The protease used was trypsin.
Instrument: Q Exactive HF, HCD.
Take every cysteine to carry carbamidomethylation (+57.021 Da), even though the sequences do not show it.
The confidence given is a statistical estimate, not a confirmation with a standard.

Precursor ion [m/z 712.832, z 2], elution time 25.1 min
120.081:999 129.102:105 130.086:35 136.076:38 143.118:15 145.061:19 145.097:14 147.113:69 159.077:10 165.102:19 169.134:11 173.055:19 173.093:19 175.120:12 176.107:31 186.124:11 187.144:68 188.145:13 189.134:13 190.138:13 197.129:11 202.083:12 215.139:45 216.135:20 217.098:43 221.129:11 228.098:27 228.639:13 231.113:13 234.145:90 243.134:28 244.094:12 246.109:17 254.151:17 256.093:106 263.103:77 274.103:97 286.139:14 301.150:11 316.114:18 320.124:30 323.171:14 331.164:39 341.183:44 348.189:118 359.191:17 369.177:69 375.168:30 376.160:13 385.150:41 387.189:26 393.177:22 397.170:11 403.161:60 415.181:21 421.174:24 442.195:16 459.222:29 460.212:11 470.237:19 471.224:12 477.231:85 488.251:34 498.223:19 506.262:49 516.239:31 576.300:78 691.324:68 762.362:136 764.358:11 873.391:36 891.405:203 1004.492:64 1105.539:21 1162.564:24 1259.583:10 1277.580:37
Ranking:
#1 FN(deam)GTIEADVENSK: almost certain
Elemental formula: C60H93N15O25 | Calculated monoisotopic mass: 1423.6467 Da | Share of listed intensity explained: 79% | Bonds covered: 12 of 12 | Neutral mass: 1423.649 Da | Stretches of unproven order: none
Fragment matches: 120.081 [imm(F)] | 129.102 [y1-H2O] | 130.086 [y1-NH3] | 145.061 [internal N(deam)G-CO] | 147.113 [y1] | 159.077 [internal GT] | 173.055 [internal N(deam)G] | 187.144 [internal TI-CO] | 197.129 [internal TI-H2O] | 202.083 [internal NS] | 215.139 [internal TI] | 216.135 [y2-H2O] | 234.145 [y2] | 243.134 [internal IE] | 244.094 [internal EN] | 256.093 [internal N(deam)GT-H2O] | 263.103 [b2] | 274.103 [internal N(deam)GT] | 286.139 [internal ADV] | 316.114 [internal EAD] | 320.124 [b3] | 331.164 [y3-NH3] | 348.189 [y3] | 387.189 [internal N(deam)GTI] | 393.177 [a4] | 403.161 [b4-H2O] | 415.181 [internal EADV] | 421.174 [b4] | 459.222 [y4-H2O] | 477.231 [y4] | 576.300 [y5] | 691.324 [y6] | 762.362 [y7] | 873.391 [y8-H2O] | 891.405 [y8] | 1004.492 [y9] | 1105.539 [y10] | 1162.564 [y11] | 1259.583 [y12-H2O] | 1277.580 [y12]